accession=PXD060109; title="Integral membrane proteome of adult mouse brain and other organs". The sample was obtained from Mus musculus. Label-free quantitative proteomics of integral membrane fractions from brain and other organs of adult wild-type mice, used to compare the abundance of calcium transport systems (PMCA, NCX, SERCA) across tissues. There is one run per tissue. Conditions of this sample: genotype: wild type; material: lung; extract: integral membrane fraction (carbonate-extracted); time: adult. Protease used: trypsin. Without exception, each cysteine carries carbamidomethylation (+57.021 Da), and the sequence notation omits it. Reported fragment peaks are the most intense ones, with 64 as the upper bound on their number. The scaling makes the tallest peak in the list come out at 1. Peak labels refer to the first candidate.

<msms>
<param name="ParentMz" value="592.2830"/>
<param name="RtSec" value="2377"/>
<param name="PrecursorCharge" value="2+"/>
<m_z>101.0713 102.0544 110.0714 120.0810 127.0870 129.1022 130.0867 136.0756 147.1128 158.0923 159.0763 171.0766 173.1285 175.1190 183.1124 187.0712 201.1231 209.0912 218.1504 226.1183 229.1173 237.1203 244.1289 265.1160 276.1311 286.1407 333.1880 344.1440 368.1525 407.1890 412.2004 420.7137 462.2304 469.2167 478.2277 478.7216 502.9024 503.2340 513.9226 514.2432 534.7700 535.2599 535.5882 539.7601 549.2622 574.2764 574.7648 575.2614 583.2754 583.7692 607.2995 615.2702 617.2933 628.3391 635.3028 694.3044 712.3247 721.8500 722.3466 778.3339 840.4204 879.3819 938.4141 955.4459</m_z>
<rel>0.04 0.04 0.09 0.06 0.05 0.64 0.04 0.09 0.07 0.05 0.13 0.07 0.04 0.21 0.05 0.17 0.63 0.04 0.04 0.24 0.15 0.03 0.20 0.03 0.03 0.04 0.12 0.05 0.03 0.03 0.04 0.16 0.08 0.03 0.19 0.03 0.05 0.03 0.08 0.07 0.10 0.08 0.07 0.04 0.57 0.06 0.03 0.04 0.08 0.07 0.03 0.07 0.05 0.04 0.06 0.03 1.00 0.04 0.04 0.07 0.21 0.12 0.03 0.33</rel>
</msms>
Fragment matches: 102.0544: immonium E, 136.0756: immonium Y, 158.0923: y1-NH3, 159.0763: int SA, 175.1190: y1, 201.1231: a2, 229.1173: b2, 244.1289: int DK, 333.1880: y3, 344.1440: b3, 407.1890: int DKY, 412.2004: y7-NH3++, 420.7137: y7++, 462.2304: y4, 478.2277: y8++, 534.7700: y9++, 549.2622: y5, 583.2754: precursor-H2O++, 583.7692: precursor-NH3++, 617.2933: b5-H2O, 635.3028: b5, 712.3247: y6, 840.4204: y7, 938.4141: b8, 955.4459: y8
Best match: DLDKYSESAR (prob. 0.99)
Modified residues: none | Molecular formula: C49H78N14O20 | Calculated mass: 1182.5517 Da | Mass error: -0.2 ppm | Cleavages seen: 9 of 9 | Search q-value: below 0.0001 | Species: Mus musculus | Stretches of unproven order: none